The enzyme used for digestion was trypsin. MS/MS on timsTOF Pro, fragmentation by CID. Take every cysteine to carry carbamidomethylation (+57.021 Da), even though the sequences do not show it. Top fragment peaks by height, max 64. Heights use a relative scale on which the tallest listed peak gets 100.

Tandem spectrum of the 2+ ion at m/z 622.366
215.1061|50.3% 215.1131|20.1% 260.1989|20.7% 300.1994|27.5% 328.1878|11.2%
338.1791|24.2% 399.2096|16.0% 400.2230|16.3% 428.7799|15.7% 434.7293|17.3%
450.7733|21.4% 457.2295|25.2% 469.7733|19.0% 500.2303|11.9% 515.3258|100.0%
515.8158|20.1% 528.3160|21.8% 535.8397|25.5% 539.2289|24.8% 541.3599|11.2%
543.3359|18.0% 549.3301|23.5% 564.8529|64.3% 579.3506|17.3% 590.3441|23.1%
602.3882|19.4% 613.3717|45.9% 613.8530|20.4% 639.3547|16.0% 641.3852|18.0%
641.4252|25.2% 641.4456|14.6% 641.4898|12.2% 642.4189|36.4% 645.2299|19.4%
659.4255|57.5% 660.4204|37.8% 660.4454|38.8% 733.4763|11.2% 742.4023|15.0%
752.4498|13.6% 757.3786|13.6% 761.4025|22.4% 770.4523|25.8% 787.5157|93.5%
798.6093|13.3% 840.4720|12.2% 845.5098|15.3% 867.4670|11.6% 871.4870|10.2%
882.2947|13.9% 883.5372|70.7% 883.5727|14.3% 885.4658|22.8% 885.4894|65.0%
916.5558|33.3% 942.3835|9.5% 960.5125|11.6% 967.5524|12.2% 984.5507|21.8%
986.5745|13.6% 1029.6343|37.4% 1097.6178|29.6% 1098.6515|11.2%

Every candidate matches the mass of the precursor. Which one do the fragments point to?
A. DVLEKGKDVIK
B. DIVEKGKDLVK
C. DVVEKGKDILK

Select A (DVLEKGKDVIK).

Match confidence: 99%
Fragment ions: {"b2": 215.1061, "y2": 260.1989, "a3": 300.1994, "b3": 328.1878, "internal GKDV": 400.2230, "b8-NH3++": 434.7293, "b4": 457.2295, "y9++": 515.3258, "y10++": 564.8529, "y5": 602.3882, "prec-H2O++": 613.3717, "prec-NH3++": 613.8530, "y6": 659.4255, "b7": 770.4523, "y7": 787.5157, "b8-H2O": 867.4670, "b8": 885.4658, "y8": 916.5558, "b9": 984.5507, "y9": 1029.6343, "b10": 1097.6178}